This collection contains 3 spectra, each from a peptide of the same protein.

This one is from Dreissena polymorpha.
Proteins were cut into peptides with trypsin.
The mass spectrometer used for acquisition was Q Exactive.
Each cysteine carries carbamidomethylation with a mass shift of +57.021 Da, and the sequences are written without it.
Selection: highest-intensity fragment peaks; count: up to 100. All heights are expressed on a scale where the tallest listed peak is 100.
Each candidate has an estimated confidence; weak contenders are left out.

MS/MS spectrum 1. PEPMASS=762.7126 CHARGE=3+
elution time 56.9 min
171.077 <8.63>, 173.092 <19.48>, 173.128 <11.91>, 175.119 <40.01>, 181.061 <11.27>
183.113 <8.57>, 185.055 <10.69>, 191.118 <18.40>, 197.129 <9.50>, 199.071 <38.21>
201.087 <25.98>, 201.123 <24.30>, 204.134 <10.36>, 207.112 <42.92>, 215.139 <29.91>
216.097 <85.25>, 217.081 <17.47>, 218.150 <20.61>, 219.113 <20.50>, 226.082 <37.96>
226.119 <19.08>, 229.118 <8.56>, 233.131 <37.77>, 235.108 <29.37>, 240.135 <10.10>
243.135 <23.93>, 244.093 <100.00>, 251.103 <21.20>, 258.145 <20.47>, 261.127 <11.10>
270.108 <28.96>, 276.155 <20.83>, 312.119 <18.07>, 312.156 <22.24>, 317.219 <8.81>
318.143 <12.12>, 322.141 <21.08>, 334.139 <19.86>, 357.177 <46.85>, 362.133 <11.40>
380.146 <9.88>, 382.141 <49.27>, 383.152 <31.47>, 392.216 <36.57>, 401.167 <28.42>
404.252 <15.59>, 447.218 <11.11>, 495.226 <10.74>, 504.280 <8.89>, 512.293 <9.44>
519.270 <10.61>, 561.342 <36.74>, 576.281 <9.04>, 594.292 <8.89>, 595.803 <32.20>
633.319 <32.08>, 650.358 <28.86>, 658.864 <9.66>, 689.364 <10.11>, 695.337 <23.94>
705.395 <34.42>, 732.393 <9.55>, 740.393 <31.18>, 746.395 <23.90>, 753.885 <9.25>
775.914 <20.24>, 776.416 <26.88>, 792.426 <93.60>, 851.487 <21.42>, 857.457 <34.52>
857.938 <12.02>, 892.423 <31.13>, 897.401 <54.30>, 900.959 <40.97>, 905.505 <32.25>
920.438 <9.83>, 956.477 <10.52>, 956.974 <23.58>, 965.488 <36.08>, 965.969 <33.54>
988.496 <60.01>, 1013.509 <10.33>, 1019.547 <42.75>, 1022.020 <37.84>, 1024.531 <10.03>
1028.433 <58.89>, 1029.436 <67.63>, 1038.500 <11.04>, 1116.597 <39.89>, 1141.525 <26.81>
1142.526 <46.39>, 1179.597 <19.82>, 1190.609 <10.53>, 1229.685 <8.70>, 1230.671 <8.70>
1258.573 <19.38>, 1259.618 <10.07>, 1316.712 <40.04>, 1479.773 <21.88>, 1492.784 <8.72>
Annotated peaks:
| m/z | ion |
|---|---|
| 276.155 | y2 |
| 404.252 | y3 |
| 519.270 | y4 |
| 633.319 | y5 |
| 746.395 | y6 |
| 988.496 | y8 |
| 1116.597 | y9 |
| 1229.685 | y10 |
| 1316.712 | y11 |
| 658.864 | y11++ |
| 1479.773 | y12 |
| 740.393 | y12++ |
| 775.914 | y13++ |
| 900.959 | y15++ |
| 965.488 | y16++ |
| 1022.020 | y17++ |
| 244.093 | b2 |
| 357.177 | b3 |
| 258.145 | y2-H2O |
| 650.358 | y11-NH3++ |
| 956.477 | y16-H2O++ |
| 956.974 | y16-NH3++ |
| 1013.509 | y17-NH3++ |
| 226.082 | b2-H2O |
| 216.097 | a2 |
| 322.141 | SYA internal |
| 362.133 | ESY-H2O internal |
| 380.146 | ESY internal |
| 776.416 | y13++ 13C |
Best match: NELESYAYSLKNQINDKEK [99%]

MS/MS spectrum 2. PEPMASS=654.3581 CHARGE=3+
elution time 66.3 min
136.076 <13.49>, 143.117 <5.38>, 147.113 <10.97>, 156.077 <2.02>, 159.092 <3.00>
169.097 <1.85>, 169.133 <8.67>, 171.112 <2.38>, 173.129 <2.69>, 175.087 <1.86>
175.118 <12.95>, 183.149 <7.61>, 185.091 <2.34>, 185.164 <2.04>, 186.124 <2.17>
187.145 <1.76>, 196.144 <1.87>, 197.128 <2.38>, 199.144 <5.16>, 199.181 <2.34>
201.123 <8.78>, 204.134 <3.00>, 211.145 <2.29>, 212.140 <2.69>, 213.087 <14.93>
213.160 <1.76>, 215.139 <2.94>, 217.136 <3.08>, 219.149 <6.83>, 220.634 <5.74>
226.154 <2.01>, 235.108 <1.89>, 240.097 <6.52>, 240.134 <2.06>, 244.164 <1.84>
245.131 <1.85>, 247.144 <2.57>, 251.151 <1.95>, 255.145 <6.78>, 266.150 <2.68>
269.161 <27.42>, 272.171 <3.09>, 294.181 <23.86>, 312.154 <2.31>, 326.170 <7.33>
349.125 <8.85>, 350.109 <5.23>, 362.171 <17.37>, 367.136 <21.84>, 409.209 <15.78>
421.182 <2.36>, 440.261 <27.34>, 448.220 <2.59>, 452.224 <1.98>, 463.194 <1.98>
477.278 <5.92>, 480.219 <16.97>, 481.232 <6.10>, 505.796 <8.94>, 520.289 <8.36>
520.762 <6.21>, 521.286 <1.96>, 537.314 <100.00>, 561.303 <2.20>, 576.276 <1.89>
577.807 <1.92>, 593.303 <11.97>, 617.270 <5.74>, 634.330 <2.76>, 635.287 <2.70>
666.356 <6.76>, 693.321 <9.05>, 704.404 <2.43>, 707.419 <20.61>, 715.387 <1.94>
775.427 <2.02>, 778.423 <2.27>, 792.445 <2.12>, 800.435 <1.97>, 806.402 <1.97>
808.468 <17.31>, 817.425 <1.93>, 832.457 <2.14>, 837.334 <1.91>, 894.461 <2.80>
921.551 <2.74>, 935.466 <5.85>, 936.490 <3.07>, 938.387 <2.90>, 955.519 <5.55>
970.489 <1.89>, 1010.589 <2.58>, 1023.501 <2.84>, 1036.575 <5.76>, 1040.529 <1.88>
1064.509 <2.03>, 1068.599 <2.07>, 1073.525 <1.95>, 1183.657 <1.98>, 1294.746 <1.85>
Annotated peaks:
| m/z | ion |
|---|---|
| 175.118 | y1 |
| 272.171 | y2 |
| 440.261 | y4 |
| 220.634 | y4++ |
| 537.314 | y5 |
| 269.161 | y5++ |
| 707.419 | y7 |
| 808.468 | y8 |
| 921.551 | y9 |
| 1036.575 | y10 |
| 1183.657 | y11 |
| 367.136 | b3 |
| 480.219 | b4 |
| 593.303 | b5 |
| 778.423 | b7 |
| 520.762 | b9++ |
| 255.145 | y2-NH3 |
| 520.289 | y5-NH3 |
| 349.125 | b3-H2O |
| 350.109 | b3-NH3 |
| 463.194 | b4-NH3 |
| 576.276 | b5-NH3 |
| 1023.501 | b9-NH3 |
| 452.224 | a4 |
| 143.117 | LG-CO internal |
| 169.097 | PA internal |
| 171.112 | LG internal |
| 183.149 | IP-CO internal |
| 186.124 | GK internal |
| 187.145 | LT-CO internal |
| 197.128 | LT-H2O internal |
| 211.145 | IP internal |
| 215.139 | LT internal |
| 251.151 | HL internal |
| 266.150 | PPA internal |
| 448.220 | GKFD internal |
Best match: DNHLLGKFDLTGIPPAPR [99%]

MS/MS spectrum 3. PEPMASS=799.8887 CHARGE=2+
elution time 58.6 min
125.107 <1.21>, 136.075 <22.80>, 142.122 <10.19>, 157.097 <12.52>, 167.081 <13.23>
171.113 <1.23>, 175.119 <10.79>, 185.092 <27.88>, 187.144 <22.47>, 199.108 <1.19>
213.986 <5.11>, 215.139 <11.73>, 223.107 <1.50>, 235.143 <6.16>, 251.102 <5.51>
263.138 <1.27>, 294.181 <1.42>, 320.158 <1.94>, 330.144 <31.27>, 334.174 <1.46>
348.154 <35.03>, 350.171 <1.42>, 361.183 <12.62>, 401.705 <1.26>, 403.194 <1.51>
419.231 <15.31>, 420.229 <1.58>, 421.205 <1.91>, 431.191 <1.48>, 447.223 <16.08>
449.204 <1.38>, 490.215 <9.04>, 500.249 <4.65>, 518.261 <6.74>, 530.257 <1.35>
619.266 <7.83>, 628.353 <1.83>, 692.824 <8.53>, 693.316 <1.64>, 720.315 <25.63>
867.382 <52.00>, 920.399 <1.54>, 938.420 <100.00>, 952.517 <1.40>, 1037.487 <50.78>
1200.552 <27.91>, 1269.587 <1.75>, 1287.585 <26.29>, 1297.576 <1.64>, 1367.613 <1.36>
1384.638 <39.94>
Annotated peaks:
| m/z | ion |
|---|---|
| 175.119 | y1 |
| 361.183 | y3 |
| 619.266 | y5 |
| 720.315 | y6 |
| 867.382 | y7 |
| 938.420 | y8 |
| 1037.487 | y9 |
| 1200.552 | y10 |
| 1287.585 | y11 |
| 1384.638 | y12 |
| 692.824 | y12++ |
| 215.139 | b2 |
| 1367.613 | y12-NH3 |
| 294.181 | b3-H2O |
| 187.144 | a2 |
| 157.097 | PS-CO internal |
| 167.081 | PS-H2O internal |
| 171.113 | VA internal |
| 185.092 | PS internal |
| 199.108 | TP internal |
| 223.107 | SY-CO internal |
| 235.143 | YV-CO internal |
| 251.102 | SY internal |
| 263.138 | YV internal |
| 320.158 | AFT internal |
| 330.144 | PSY-H2O internal |
| 334.174 | YVA internal |
| 348.154 | PSY internal |
| 350.171 | SYV internal |
| 419.231 | VAFT internal |
| 421.205 | SYVA internal |
| 447.223 | PSYV internal |
| 449.204 | TPSY internal |
| 518.261 | PSYVA internal |
| 136.075 | Y immonium |
Best match: ITPSYVAFTEEGER [99%]

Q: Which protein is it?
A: Uncharacterized protein (DPMN_156142, A0A9D4FP92).

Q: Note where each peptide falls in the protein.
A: ITPSYVAFTEEGER (122-135), DNHLLGKFDLTGIPPAPR (535-552), NELESYAYSLKNQINDKEK (623-641).

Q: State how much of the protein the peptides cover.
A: covered=51; length=716 residues; coverage=7%